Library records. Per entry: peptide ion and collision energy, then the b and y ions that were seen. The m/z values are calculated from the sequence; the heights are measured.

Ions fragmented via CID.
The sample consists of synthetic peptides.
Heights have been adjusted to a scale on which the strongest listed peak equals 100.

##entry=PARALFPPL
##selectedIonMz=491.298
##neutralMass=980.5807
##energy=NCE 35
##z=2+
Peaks
656.388 100 "b6"
326.207 95 "y3"
377.224 43 "b7 2+"
657.397 32 "y6"
425.750 19 "b8 2+"
229.155 15 "y2"
473.276 9 "y4"
509.319 8 "b5"
753.441 7 "b7"
325.198 3 "b3"
328.698 2 "b6 2+"

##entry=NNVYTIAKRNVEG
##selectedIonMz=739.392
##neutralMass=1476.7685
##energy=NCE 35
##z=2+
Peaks
1150.621 100 "y10"
773.426 83 "y7"
702.389 82 "y6"
987.558 74 "y9"
574.294 72 "y5"
328.162 56 "b3"
625.349 45 "y11 2+"
886.510 39 "y8"
701.875 35 "b12 2+"
682.370 33 "y12 2+"
637.354 28 "b11 2+"
575.814 25 "y10 2+"
592.273 19 "b5"
229.093 18 "b2"
1249.690 14 "y11"
587.820 12 "b10 2+"
1060.590 12 "b9"
452.748 10 "b8 2+"
491.225 8 "b4"
530.799 7 "b9 2+"
705.357 7 "b6"
494.283 6 "y9 2+"
1174.633 6 "b10"
776.394 5 "b7"
387.217 4 "y7 2+"
443.759 4 "y8 2+"
351.698 2 "y6 2+"
418.193 2 "y4"
904.489 2 "b8"
1273.701 2 "b11"

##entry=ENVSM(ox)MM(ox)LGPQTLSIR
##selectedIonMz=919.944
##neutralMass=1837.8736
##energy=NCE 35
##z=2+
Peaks
984.584 100 "y9"
855.305 64 "b7"
871.500 49 "y8"
814.478 25 "y7"
375.235 18 "y3"
589.367 12 "y5"
1131.619 12 "y10"
1262.660 12 "y11"
968.389 10 "b8"
488.319 9 "y4"
748.867 9 "y13 2+"
798.401 9 "y14 2+"
1464.653 9 "b13"
1025.410 7 "b9"
708.269 6 "b6"
1496.727 6 "y13"
631.833 3 "y11 2+"
717.425 3 "y6"
1250.521 3 "b11"
1351.569 3 "b12"
1409.695 3 "y12"
1664.769 3 "b15"
288.203 1 "y2"
492.795 1 "y9 2+"
577.229 1 "b5"
705.351 1 "y12 2+"
1551.685 1 "b14"

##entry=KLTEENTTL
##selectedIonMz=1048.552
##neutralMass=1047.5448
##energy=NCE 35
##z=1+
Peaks
917.457 100 "b8"
816.410 56 "b7"
715.362 24 "b6"
601.319 22 "b5"
472.277 10 "b4"
807.373 7 "y7"
920.457 5 "y8"
343.234 4 "b3"
577.283 2 "y5"
706.325 2 "y6"

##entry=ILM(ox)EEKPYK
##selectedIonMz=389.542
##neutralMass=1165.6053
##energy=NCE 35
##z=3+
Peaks
527.268 100 "y8 2+"
470.726 80 "y7 2+"
380.699 11 "b6 2+"
227.175 9 "b2"
332.687 8 "y5 2+"
407.229 6 "y3"
374.211 3 "b3"
503.253 3 "b4"
632.296 3 "b5"
147.113 2 "y1"
310.176 2 "y2"
510.757 2 "b8 2+"
535.324 2 "y4"
664.366 2 "y5"
429.225 1 "b7 2+"
793.409 1 "y6"

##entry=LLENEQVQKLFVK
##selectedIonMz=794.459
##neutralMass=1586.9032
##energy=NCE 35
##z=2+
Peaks
681.375 100 "y11 2+"
616.854 60 "y10 2+"
762.487 50 "y6"
737.917 44 "y12 2+"
989.614 40 "y8"
1195.668 40 "b10"
861.556 37 "y7"
1342.737 37 "b11"
393.250 34 "y3"
506.334 34 "y4"
1441.805 30 "b12"
634.429 27 "y5"
1232.700 25 "y10"
599.304 24 "b5"
1118.657 20 "y9"
954.489 18 "b8"
1361.742 18 "y11"
826.430 17 "b7"
598.338 15 "b10 2+"
1082.584 14 "b9"
727.362 13 "b6"
246.181 11 "y2"
470.261 7 "b4"
541.796 7 "b9 2+"
356.218 6 "b3"
495.311 3 "y8 2+"
227.175 2 "b2"
559.832 2 "y9 2+"
721.406 2 "b12 2+"